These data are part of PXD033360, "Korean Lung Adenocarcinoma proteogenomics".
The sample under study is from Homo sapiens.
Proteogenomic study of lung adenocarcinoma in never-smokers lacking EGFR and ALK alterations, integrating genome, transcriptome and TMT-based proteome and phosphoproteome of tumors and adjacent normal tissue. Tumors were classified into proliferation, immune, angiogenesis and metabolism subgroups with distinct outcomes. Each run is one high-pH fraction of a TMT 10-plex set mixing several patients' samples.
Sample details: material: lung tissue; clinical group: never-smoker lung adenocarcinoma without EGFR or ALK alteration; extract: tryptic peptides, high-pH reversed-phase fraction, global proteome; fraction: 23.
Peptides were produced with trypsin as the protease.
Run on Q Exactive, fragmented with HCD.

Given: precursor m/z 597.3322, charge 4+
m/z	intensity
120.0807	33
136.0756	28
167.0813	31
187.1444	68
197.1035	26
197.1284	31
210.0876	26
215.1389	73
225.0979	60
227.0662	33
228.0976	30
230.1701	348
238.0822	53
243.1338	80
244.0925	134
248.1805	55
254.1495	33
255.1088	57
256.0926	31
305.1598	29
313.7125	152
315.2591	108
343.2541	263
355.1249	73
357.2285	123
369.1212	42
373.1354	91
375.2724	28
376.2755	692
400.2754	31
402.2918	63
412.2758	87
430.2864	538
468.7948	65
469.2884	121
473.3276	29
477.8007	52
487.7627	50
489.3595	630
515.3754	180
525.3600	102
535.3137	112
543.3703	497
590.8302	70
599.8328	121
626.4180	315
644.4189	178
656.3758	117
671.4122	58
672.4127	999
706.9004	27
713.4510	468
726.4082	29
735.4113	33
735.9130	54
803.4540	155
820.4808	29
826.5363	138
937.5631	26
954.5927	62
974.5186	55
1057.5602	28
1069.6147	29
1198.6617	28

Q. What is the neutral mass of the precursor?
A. M = (m/z − 1.00728) × 4 = 2385.300 Da.

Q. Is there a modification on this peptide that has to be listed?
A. Modified: yes (a TMT 6/10/11-plex tag on the N-terminus and a TMT 6/10/11-plex tag on K17).

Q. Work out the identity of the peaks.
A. 376.2755: y1 +K[TMT6plex], 489.3595: y2 +L, 626.4180: y3 +H, 313.7125: y3++, 713.4510: y4 +S, 357.2285: y4++, 826.5363: y5 +L, 954.5927: y6 +Q, 477.8007: y6++, 1069.6147: y7 +D, 535.3137: y7++, 1198.6617: y8 +E, 599.8328: y8++, 656.3758: y9++ +L, 706.9004: y10++ +T, 735.4113: y11++ +G, 343.2541: b1 +[TMT6plex]-I, 430.2864: b2 +S, 543.3703: b3 +I, 672.4127: b4 +E, 803.4540: b5 +M, 974.5186: b7 +NG, 937.5631: y6-NH3, 468.7948: y6-H2O++, 469.2884: y6-NH3++, 590.8302: y8-H2O++, 726.4082: y11-H2O++, 412.2758: b2-H2O, 525.3600: b3-H2O, 1057.5602: b8-H2O, 315.2591: a1, 402.2918: a2, 515.3754: a3, 644.4189: a4, 187.1444: internal TL-CO, 197.1035: internal SH-CO, 197.1284: internal TL-H2O, 215.1389: internal TL, 225.0979: internal SH, 243.1338: internal IE, 244.0925: internal DQ, 355.1249: internal EDQ-H2O, 373.1354: internal EDQ, 230.1701: intact tag, 735.9130: y11++ isotope

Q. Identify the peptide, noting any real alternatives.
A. [TMT6plex]-ISIEMNGTLEDQLSHLK[TMT6plex]
ID confidence: 0.99